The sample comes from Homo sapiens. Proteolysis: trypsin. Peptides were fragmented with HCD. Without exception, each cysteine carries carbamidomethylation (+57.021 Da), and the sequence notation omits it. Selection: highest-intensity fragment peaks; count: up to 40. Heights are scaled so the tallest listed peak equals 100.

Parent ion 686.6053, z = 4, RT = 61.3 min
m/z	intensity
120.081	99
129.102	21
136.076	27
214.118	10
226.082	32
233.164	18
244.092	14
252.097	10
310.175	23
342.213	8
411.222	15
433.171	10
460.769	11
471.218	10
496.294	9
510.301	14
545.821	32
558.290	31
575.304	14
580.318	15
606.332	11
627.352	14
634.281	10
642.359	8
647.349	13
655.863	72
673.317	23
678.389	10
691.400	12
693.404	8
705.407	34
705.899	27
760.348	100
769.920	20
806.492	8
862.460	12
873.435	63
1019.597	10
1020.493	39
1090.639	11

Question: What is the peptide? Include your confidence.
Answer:
- NKVTHILNVAYGVENAFLSDFTYK	secure, 98%

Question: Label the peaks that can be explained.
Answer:
- immonium F, 120.081
- y1-H2O, 129.102
- immonium Y, 136.076
- int. NV, 214.118
- int. EN-H2O, 226.082
- int. EN, 244.092
- y2, 310.175
- b3, 342.213
- y3, 411.222
- b8++, 460.769
- b9++, 510.301
- b10++, 545.821
- y4, 558.290
- b16+++, 575.304
- b5, 580.318
- b11++, 627.352
- b12-NH3++, 647.349
- b12++, 655.863
- y5, 673.317
- b6, 693.404
- y6, 760.348
- b14++, 769.920
- b7, 806.492
- b16++, 862.460
- y7, 873.435
- b9, 1019.597
- y8, 1020.493
- b10, 1090.639

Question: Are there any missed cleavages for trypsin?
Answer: Yes: after K2 (1 in all).

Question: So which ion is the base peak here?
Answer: Peak m/z 760.348 -> y6: the last 6 residues (SDFTYK), charge 1+.